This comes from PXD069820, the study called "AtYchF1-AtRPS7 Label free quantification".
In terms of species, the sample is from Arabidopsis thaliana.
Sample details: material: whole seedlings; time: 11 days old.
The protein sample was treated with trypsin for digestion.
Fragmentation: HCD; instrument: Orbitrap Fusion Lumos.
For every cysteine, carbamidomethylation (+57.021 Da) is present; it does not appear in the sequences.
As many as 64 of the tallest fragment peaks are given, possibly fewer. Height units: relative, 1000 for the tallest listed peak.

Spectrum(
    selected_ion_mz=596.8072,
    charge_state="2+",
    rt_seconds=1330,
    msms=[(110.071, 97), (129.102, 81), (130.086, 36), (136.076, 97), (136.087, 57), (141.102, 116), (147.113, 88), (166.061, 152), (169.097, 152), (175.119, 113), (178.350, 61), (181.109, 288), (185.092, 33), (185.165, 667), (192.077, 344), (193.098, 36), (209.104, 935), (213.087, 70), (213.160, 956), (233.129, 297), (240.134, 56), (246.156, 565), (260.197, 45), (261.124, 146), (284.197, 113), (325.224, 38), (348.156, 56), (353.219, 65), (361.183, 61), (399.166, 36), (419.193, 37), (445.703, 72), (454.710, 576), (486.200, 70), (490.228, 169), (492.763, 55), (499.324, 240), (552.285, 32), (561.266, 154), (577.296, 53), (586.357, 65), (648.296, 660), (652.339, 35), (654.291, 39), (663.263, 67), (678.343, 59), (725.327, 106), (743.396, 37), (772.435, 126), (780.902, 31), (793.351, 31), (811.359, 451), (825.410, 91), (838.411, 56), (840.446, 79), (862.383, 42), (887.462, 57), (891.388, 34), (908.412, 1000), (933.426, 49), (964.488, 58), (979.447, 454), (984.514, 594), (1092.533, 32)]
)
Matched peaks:
* 147.113 = y1
* 260.197 = y2
* 499.324 = y5
* 586.357 = y6
* 772.435 = y7
* 887.462 = y8
* 984.514 = y9
* 492.763 = y9^2+
* 209.104 = b2
* 862.383 = b8
* 933.426 = b9
* 129.102 = y1-H2O
* 130.086 = y1-NH3
* 552.285 = y10-H2O^2+
* 181.109 = a2
* 240.134 = int PAA
* 353.219 = int PAAI
* 399.166 = int PDW
* 486.200 = int PDWS
* 654.291 = int PDWSPA
* 110.071 = imm H
Plausible peptides:
* AHPDWSPAAIK	confident, 98%
Elemental formula: C55H81N15O15 | Error: -3.2 ppm | Backbone bonds with an ion: 8 of 10 | Residues whose order the peaks leave open: A1-H2, P7-A8
Likely co-fragmented peptide: VLAPYSAEDAR (2+, m/z 596.30): y1 175.119, b2 213.160, y2 246.156, b3 284.197, y3 361.183, y4 490.228, y5 561.266, y6 648.296, y7 811.359, y8 908.412, y9 979.447, y10 1092.533